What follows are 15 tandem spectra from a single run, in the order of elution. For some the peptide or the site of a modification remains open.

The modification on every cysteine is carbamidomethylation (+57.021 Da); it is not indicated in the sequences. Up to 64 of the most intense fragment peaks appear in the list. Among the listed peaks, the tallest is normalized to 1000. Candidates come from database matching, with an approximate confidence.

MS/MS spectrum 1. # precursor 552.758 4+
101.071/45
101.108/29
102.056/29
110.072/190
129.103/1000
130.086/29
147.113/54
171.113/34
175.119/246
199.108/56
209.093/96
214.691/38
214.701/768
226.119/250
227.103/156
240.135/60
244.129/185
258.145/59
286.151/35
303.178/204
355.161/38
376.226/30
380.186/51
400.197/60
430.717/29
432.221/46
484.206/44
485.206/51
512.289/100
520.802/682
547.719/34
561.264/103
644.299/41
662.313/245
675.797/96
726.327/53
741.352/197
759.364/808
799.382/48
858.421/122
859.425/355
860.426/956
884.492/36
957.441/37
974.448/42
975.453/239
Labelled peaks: 175.119 = y1 | 303.178 = y2 | 432.221 = y3 | 561.264 = y4 | 662.313 = y5 | 759.364 = y6 | 380.186 = y6++ | 675.797 = b11++ | 286.151 = y2-NH3 | 644.299 = y5-H2O | 741.352 = y6-H2O | 240.135 = b2-NH3 | 101.108 = a1 | 101.071 = Imm-Q | 102.056 = Imm-E | 110.072 = Imm-H
ID: KQVDSEHM[Oxidation]HQNVPTEEQR, probability 90%

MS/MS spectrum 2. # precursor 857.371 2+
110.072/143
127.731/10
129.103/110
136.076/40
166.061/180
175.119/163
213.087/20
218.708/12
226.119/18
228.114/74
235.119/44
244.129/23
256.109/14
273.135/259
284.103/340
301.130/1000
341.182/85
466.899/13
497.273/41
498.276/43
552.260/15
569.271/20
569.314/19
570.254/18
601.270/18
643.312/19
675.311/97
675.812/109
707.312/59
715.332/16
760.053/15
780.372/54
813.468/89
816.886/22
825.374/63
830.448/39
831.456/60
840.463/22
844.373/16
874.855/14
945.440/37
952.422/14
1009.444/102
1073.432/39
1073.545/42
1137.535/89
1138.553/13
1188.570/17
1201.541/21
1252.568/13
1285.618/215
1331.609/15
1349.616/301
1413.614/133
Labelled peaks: 175.119 = y1 | 715.332 = y5 | 844.373 = y6 | 1073.432 = y9 | 1201.541 = y10 | 601.270 = y10++ | 1413.614 = y12 | 707.312 = y12++ | 301.130 = b2 | 552.260 = y4-CH4SO | 780.372 = y6-CH4SO | 952.422 = y8-CH4SO | 1009.444 = y9-CH4SO | 1137.535 = y10-CH4SO | 569.271 = y10-CH4SO++ | 1252.568 = y11-CH4SO | 1349.616 = y12-CH4SO | 675.311 = y12-CH4SO++ | 273.135 = a2 | 825.374 = prec-CH4SO++ | 213.087 = internal PD | 235.119 = internal HP | 244.129 = internal DK | 341.182 = internal PDK | 570.254 = internal PDKGGD | 110.072 = Imm-H | 136.076 = Imm-Y | 675.812 = y12-CH4SO++ M+1
ID: YHPDKGGDEVM[Oxidation]FM[Oxidation]R, probability 90%

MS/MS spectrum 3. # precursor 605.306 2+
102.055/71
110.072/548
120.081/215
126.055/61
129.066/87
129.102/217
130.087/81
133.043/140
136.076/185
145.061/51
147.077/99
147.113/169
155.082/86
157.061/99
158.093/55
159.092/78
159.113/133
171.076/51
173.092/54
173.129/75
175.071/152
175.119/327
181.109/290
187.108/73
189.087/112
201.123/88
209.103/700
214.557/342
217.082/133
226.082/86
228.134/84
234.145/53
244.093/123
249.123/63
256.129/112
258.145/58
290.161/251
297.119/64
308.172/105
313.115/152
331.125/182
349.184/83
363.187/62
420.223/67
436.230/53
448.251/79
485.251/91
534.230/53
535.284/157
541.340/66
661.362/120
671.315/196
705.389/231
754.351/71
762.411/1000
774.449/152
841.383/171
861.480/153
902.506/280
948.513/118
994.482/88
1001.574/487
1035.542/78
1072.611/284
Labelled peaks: 175.119 = y1 | 349.184 = y3 | 448.251 = y4 | 535.284 = y5 | 705.389 = y7 | 762.411 = y8 | 861.480 = y9 | 948.513 = y10 | 1035.542 = y11 | 175.071 = b2 | 158.093 = y1-NH3 | 157.061 = b2-H2O | 244.093 = b3-H2O | 331.125 = b4-H2O | 147.077 = a2 | 228.134 = internal GGL | 258.145 = internal GLS
ID: SSSSVGGLSVSSR, probability 99%

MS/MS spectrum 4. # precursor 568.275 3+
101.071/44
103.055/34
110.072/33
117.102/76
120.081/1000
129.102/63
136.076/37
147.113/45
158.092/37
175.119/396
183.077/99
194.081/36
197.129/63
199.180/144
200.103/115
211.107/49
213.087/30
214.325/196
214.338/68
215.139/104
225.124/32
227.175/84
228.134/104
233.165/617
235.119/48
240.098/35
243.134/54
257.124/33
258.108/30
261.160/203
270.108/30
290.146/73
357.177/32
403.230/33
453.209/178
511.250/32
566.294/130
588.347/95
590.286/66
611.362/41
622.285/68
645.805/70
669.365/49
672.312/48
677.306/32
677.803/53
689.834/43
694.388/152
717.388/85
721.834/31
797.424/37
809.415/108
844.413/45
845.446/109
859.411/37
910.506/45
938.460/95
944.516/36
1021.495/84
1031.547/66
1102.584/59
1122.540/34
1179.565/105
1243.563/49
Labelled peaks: 175.119 = y1 | 290.146 = y2 | 453.209 = y3 | 566.294 = y4 | 694.388 = y5 | 809.415 = y6 | 938.460 = y7 | 1243.563 = y10 | 622.285 = y10++ | 721.834 = y12++ | 261.160 = b2 | 158.092 = y1-NH3 | 1021.495 = y8-CH4SO | 1122.540 = y9-CH4SO | 1179.565 = y10-CH4SO | 590.286 = y10-CH4SO++ | 677.306 = y11-H2O++ | 677.803 = y11-NH3++ | 689.834 = y12-CH4SO++ | 233.165 = a2 | 200.103 = internal AQ | 257.124 = internal AQG | 101.071 = Imm-Q | 120.081 = Imm-F | 136.076 = Imm-Y
ID: FLAQGTM[Oxidation]EDKIYDR, probability 99%
Probable co-eluting peptide: VQELEASVQEGKLDR, charge 3, m/z 567.63; its peaks: 228.134 = b2 | 357.177 = b3 | 403.230 = y3 | 588.347 = y5 | 717.388 = y6 | 845.446 = y7 | 944.516 = y8 | 1031.547 = y9 | 1102.584 = y10

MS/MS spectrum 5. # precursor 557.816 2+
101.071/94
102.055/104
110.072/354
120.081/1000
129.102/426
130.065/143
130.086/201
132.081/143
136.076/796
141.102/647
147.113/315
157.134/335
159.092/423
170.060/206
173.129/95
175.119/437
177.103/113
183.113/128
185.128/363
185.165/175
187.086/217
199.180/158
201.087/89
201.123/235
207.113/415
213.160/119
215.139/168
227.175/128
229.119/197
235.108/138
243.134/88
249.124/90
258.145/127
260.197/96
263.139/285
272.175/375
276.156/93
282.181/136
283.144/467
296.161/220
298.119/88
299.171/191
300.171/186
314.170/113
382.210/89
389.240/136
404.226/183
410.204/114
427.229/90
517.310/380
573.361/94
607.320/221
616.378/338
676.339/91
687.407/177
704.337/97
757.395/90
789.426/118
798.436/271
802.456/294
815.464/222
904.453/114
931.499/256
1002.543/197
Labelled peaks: 147.113 = y1 | 276.156 = y2 | 389.240 = y3 | 573.361 = y5 | 687.407 = y6 | 815.464 = y7 | 300.171 = b2 | 129.102 = y1-H2O | 130.086 = y1-NH3 | 258.145 = y2-H2O | 798.436 = y7-NH3 | 272.175 = a2 | 101.071 = Imm-Q | 102.055 = Imm-E | 159.092 = Imm-W
ID: LWQNALLEK, probability 95%

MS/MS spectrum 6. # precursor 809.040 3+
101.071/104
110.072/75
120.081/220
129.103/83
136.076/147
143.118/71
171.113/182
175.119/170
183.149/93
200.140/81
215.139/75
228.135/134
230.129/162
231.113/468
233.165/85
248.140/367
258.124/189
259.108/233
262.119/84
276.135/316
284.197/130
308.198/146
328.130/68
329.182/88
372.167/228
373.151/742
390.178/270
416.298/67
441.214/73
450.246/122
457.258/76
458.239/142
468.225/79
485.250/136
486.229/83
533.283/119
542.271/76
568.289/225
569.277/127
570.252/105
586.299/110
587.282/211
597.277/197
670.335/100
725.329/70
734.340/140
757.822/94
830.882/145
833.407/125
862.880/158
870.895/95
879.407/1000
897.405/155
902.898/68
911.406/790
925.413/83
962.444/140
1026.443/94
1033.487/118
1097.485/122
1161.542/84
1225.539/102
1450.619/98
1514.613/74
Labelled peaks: 175.119 = y1 | 450.246 = y3 | 597.277 = y4 | 734.340 = y5 | 897.405 = y6 | 1026.443 = y7 | 1097.485 = y8 | 1225.539 = y9 | 1514.613 = y11 | 862.880 = y13++ | 911.406 = y14++ | 276.135 = b2 | 390.178 = b3 | 533.283 = y4-CH4SO | 833.407 = y6-CH4SO | 962.444 = y7-CH4SO | 1033.487 = y8-CH4SO | 1161.542 = y9-CH4SO | 1450.619 = y11-CH4SO | 830.882 = y13-CH4SO++ | 879.407 = y14-CH4SO++ | 902.898 = y14-NH3++ | 258.124 = b2-H2O | 259.108 = b2-NH3 | 372.167 = b3-H2O | 373.151 = b3-NH3 | 485.250 = b4-H2O | 586.299 = b5-H2O | 587.282 = b5-NH3 | 101.071 = a1 | 248.140 = a2 | 200.140 = internal NL-CO | 215.139 = internal LT | 228.135 = internal NL | 262.119 = internal FN | 308.198 = internal PPI | 329.182 = internal NLT | 468.225 = internal PPIC | 725.329 = internal PPICEQ | 110.072 = Imm-H | 120.081 = Imm-F | 136.076 = Imm-Y
ID: QFNLTPPICEQAEYHM[Oxidation]FQR, probability 99%

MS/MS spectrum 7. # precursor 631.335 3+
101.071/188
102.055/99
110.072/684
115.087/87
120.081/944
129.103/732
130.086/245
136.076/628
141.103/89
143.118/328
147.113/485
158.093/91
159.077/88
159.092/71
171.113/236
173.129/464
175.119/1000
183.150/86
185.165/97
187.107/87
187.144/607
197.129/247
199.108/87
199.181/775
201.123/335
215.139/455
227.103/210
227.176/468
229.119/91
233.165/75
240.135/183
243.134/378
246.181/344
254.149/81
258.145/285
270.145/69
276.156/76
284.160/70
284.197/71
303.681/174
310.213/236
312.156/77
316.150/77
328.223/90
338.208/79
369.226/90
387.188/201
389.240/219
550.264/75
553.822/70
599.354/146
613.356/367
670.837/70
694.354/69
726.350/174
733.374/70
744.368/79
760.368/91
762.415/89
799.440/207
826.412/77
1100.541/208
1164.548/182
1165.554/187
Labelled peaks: 175.119 = y1 | 550.264 = y4 | 826.412 = y6 | 1164.548 = y10 | 726.350 = y13++ | 227.176 = b2 | 328.223 = b3 | 158.093 = y1-NH3 | 599.354 = y5-CH4SO | 762.415 = y6-CH4SO | 694.354 = y13-CH4SO++ | 310.213 = b3-H2O | 199.181 = a2 | 240.135 = internal TVG-H2O | 258.145 = internal TVG | 110.072 = Imm-H | 136.076 = Imm-Y | 1165.554 = y10 M+1
ID: ILTISTVGGSHYLLM[Oxidation]DR, probability 90%

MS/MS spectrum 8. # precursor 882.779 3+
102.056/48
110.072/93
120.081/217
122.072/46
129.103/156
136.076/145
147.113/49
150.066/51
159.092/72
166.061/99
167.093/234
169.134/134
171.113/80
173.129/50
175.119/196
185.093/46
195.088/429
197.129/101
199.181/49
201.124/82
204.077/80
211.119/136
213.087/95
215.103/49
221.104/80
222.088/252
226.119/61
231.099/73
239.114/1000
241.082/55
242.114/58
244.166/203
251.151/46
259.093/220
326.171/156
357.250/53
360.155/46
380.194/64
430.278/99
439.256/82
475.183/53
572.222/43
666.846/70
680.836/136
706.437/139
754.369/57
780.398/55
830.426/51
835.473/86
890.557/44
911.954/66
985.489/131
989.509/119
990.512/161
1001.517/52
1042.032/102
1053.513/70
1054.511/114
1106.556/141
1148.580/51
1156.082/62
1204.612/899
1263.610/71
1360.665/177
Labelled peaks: 175.119 = y1 | 430.278 = y4 | 835.473 = y7 | 666.846 = y11++ | 830.426 = y14++ | 911.954 = y15++ | 985.489 = y16++ | 1042.032 = y17++ | 1106.556 = y18++ | 1156.082 = y19++ | 1204.612 = y20++ | 239.114 = b2 | 221.104 = b2-H2O | 211.119 = a2 | 169.134 = internal PV-CO | 197.129 = internal PV | 326.171 = internal PVE | 439.256 = internal PVEI | 102.056 = Imm-E | 110.072 = Imm-H | 120.081 = Imm-F | 136.076 = Imm-Y
ID: THPVEIFYTPEPERDYLEAAIR, probability 99%

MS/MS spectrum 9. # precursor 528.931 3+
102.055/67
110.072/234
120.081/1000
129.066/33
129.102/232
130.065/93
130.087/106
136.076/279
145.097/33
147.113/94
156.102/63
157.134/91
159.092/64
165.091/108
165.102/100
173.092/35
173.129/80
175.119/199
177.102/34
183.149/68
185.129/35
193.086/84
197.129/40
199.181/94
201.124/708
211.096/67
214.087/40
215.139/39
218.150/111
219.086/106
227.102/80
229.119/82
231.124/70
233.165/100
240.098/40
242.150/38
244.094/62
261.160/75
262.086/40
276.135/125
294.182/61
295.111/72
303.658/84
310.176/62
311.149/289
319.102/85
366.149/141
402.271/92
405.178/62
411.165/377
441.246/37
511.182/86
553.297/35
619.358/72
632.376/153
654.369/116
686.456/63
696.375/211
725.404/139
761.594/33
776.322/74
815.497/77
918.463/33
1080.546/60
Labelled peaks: 147.113 = y1 | 218.150 = y2 | 402.271 = y4 | 696.375 = y6 | 173.092 = b2 | 776.322 = b7 | 129.102 = y1-H2O | 130.087 = y1-NH3 | 201.124 = y2-NH3 | 632.376 = y6-CH4SO | 145.097 = a2 | 366.149 = internal FM[Oxidation]A | 102.055 = Imm-E | 120.081 = Imm-F
ID: TAM[Oxidation]NVNEIFM[Oxidation]AIAK, probability 65% / TSMNVNEIFM[Oxidation]AIAK, probability 20%

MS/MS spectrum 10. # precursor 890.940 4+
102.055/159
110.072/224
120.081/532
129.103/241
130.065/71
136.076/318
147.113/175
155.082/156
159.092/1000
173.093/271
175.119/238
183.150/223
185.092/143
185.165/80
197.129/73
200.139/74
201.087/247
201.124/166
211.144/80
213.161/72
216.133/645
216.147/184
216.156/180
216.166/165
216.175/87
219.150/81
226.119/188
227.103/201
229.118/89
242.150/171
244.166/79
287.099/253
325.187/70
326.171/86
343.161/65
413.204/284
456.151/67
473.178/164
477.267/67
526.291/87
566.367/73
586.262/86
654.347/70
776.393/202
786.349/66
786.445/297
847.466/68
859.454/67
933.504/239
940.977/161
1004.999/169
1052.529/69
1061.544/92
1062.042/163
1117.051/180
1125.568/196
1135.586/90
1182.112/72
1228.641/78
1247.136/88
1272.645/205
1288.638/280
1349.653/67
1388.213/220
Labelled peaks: 147.113 = y1 | 477.267 = y5 | 1135.586 = y11 | 1272.645 = y12 | 1004.999 = y18++ | 1061.544 = y19++ | 1125.568 = y20++ | 1182.112 = y21++ | 1388.213 = y25++ | 201.087 = b2 | 786.349 = b7 | 129.103 = y1-H2O | 1052.529 = y19-H2O++ | 1117.051 = y20-NH3++ | 173.093 = a2 | 287.099 = internal GND | 326.171 = internal DLP | 343.161 = internal NDL | 413.204 = internal DLPS | 473.178 = internal WGND | 526.291 = internal PSVEL | 654.347 = internal PSVELQ | 102.055 = Imm-E | 110.072 = Imm-H | 159.092 = Imm-W | 1062.042 = y19++ M+1
ID: AEWGNDLPSVELQLETQQHIHTSVEELGSSVK, probability 90%

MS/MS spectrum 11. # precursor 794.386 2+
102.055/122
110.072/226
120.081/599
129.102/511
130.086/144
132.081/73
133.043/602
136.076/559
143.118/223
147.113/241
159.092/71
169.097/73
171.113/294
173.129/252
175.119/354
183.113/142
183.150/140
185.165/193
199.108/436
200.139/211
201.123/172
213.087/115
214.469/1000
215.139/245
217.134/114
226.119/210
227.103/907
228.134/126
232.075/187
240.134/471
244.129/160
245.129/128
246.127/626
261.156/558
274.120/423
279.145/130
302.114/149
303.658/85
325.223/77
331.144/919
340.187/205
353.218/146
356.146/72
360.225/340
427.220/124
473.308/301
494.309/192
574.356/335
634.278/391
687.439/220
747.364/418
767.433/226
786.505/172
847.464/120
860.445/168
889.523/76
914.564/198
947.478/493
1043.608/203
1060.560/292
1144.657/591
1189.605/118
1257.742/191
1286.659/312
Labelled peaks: 175.119 = y1 | 634.278 = y5 | 747.364 = y6 | 860.445 = y7 | 947.478 = y8 | 1060.560 = y9 | 1189.605 = y10 | 1286.659 = y11 | 302.114 = b2 | 274.120 = a2 | 102.055 = Imm-E | 159.092 = Imm-W
ID: DWPEISLLTENDR, probability 99%
Probable co-eluting peptide: VACITEQVLTLVNK, charge 2, m/z 794.44; its peaks: 147.113 = y1 | 171.113 = b2 | 261.156 = y2 | 331.144 = b3 | 360.225 = y3 | 473.308 = y4 | 574.356 = y5 | 687.439 = y6 | 786.505 = y7 | 914.564 = y8 | 1043.608 = y9 | 1144.657 = y10 | 1257.742 = y11

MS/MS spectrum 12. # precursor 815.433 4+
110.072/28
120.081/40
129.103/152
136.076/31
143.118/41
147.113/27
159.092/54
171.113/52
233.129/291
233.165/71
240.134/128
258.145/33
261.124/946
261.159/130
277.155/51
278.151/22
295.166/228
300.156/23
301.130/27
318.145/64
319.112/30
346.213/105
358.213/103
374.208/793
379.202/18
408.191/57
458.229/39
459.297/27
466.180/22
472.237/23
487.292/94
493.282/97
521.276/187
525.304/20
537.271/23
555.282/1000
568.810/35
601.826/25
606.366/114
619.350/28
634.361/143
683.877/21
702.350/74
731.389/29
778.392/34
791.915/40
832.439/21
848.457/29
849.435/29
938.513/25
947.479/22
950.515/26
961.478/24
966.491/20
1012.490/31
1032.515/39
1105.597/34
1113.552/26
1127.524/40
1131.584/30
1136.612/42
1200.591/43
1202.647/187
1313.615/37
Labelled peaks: 683.877 = y13++ | 791.915 = y15++ | 848.457 = y16++ | 950.515 = b9 | 1202.647 = y23-H2O++ | 110.072 = Imm-H
ID: LPGALM[Oxidation]HTLPAAQM[Oxidation]VITDLSAPEERPAALGR, probability 60%

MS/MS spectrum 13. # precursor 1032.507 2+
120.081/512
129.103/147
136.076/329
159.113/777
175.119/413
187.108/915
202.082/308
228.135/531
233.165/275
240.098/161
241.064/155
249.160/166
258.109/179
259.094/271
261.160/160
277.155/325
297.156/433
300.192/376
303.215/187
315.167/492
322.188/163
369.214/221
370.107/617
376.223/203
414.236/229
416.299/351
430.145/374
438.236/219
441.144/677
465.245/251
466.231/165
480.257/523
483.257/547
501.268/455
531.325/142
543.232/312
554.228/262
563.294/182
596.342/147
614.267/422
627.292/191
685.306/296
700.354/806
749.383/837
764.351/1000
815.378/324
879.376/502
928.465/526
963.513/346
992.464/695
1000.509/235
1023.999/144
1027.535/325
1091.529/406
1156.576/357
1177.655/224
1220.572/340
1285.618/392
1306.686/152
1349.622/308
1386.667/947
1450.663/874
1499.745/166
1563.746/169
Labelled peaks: 175.119 = y1 | 322.188 = y2 | 480.257 = y4 | 627.292 = y5 | 764.351 = y6 | 879.376 = y7 | 992.464 = y8 | 1091.529 = y9 | 1220.572 = y10 | 1349.622 = y11 | 1450.663 = y12 | 1563.746 = y13 | 187.108 = b2 | 300.192 = b3 | 414.236 = b4 | 501.268 = b5 | 563.294 = y5-CH4SO | 700.354 = y6-CH4SO | 815.378 = y7-CH4SO | 928.465 = y8-CH4SO | 1027.535 = y9-CH4SO | 1156.576 = y10-CH4SO | 1285.618 = y11-CH4SO | 1386.667 = y12-CH4SO | 1499.745 = y13-CH4SO | 483.257 = b5-H2O | 596.342 = b6-H2O | 159.113 = a2 | 1000.509 = prec-CH4SO++ | 1023.999 = prec-NH3++ | 202.082 = internal NS | 228.135 = internal LN | 259.094 = internal EE | 297.156 = internal LNS-H2O | 315.167 = internal LNS | 465.245 = internal VLDH | 120.081 = Imm-F
ID: SVLNSITEEVLDHM[Oxidation]GTFR, probability 99%

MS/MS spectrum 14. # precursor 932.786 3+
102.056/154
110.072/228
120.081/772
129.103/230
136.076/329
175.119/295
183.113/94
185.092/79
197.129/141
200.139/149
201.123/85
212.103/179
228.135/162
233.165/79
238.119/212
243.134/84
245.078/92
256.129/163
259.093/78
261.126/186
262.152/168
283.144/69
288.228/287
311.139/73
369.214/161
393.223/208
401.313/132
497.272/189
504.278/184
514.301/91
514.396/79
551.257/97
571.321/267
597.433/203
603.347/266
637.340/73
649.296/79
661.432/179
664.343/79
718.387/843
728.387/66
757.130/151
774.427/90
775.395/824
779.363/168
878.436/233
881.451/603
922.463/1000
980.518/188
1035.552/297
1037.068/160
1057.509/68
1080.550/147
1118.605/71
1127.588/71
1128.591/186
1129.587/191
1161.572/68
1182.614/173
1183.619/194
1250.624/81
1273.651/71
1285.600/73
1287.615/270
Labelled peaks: 175.119 = y1 | 262.152 = y2 | 504.278 = y4 | 603.347 = y5 | 775.395 = y7 | 922.463 = y8 | 1035.552 = y9 | 1182.614 = y10 | 728.387 = b6 | 1057.509 = b9 | 102.056 = a1 | 120.081 = Imm-F | 1183.619 = y10 M+1
ID: EKLEDLEAELADEEFLFGDVELSR, probability 90%

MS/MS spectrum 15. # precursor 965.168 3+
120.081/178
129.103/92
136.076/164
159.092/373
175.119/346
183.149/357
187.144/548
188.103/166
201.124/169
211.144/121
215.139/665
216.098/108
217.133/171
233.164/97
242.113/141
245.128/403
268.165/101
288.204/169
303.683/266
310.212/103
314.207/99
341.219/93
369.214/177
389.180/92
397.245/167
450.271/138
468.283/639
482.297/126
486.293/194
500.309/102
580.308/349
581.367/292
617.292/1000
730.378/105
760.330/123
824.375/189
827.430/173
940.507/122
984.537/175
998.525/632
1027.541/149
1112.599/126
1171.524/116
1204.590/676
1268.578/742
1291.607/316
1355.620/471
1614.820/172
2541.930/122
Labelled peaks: 175.119 = y1 | 288.204 = y2 | 580.308 = y4 | 824.375 = y6 | 1171.524 = y9 | 1268.578 = y10 | 1355.620 = y11 | 1204.590 = y21++ | 215.139 = b2 | 314.207 = b3 | 486.293 = b5 | 397.245 = b4-H2O | 468.283 = b5-H2O | 581.367 = b6-H2O | 187.144 = a2 | 183.149 = internal LP-CO | 201.124 = internal VT | 211.144 = internal LP | 242.113 = internal PGS | 268.165 = internal LPG | 389.180 = internal PGSF | 617.292 = internal PGSFLD | 120.081 = Imm-F | 136.076 = Imm-Y
ID: TIVTALPGSFLDPLLSPSLM[Oxidation]EDYELR, probability 90%

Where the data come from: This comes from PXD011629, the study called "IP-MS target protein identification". Experimental condition: material: SDS-PAGE gel band of immunoprecipitate; treatment: immunoprecipitation with monoclonal antibody; extract: antibody pull-down, in-gel digest. The proteins had been digested by trypsin. Fragmentation method: HCD.